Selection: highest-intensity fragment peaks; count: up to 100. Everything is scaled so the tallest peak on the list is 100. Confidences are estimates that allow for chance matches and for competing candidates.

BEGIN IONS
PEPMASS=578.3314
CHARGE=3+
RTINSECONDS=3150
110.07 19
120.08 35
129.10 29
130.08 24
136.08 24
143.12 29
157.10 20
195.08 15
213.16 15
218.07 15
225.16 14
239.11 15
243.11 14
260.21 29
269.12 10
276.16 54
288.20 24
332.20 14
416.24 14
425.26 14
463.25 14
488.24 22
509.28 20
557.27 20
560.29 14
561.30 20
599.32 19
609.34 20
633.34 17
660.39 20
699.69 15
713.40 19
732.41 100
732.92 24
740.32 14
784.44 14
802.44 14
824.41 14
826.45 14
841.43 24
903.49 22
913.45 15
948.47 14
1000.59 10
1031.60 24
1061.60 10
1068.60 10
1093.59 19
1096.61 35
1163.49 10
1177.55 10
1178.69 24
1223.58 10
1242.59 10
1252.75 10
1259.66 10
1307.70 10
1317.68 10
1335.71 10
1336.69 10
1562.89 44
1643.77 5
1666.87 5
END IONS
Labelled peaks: 120.08 is imm(F) | 129.10 is y_1-H2O | 143.12 is a_2 | 276.16 is y_2 | 660.39 is y_6 | 732.41 is y_13^2+ | 1031.60 is y_9 | 1178.69 is y_10 | 1307.70 is y_11 | 1562.89 is y_14
Best candidate: GLVGVEFKDKLLSAEK (confidence 90%)
Formula: C79H133N19O24
Calculated monoisotopic mass: 1731.9771 Da
Explained intensity: 31%
Cleavages seen: 7 of 15
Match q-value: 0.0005
Measured neutral mass: 1731.972 Da

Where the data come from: Species of origin: Cyprinus carpio. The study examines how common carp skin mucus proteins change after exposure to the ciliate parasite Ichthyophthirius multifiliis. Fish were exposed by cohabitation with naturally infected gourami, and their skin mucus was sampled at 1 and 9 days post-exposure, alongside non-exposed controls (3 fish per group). Experimental condition: material: skin mucus; treatment: Ichthyophthirius multifiliis exposure by cohabitation; time: 1 day post-exposure; group: exposed 1 day. Proteins were subjected to digestion with trypsin. The instrument was TripleTOF 5600.